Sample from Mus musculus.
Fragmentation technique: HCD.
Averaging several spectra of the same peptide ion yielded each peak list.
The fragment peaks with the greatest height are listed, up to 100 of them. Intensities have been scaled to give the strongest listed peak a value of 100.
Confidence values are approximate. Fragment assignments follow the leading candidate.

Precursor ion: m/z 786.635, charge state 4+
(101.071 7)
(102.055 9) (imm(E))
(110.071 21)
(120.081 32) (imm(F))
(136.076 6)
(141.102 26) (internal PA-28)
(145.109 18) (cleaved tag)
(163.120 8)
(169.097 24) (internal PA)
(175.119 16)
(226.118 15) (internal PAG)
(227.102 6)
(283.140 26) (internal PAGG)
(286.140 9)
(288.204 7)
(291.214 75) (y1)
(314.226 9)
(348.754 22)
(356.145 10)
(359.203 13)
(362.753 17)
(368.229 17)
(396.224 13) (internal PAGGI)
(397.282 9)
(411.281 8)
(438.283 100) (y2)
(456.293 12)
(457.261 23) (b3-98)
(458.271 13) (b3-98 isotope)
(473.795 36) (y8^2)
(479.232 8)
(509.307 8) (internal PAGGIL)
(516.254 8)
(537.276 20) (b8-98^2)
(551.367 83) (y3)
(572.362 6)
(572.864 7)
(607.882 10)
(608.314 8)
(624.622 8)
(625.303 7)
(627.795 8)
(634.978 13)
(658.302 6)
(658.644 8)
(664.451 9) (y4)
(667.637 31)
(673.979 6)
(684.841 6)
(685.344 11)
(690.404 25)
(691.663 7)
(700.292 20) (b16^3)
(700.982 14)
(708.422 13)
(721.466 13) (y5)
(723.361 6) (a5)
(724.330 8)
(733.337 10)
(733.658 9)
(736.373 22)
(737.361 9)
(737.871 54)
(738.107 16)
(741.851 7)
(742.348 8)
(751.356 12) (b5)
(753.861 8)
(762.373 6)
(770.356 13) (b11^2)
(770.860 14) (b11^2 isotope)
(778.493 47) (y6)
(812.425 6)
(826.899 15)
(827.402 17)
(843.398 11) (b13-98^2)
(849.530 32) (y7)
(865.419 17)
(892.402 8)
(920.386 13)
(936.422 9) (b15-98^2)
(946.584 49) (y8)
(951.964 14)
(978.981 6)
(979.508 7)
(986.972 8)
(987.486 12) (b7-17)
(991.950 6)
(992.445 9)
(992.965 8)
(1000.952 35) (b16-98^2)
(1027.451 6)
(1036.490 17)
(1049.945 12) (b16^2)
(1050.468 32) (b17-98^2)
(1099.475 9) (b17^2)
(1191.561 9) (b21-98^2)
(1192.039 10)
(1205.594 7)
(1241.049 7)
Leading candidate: (+144.10)-RSS(+79.97)PVPRS(+79.97)PDREDGEEVPAGGILFK(+144.10) [0.80]; or (+144.10)-RS(+79.97)SPVPRS(+79.97)PDREDGEEVPAGGILFK(+144.10) [0.15]
Same sequence; the site is what is uncertain.
Organism: Mus musculus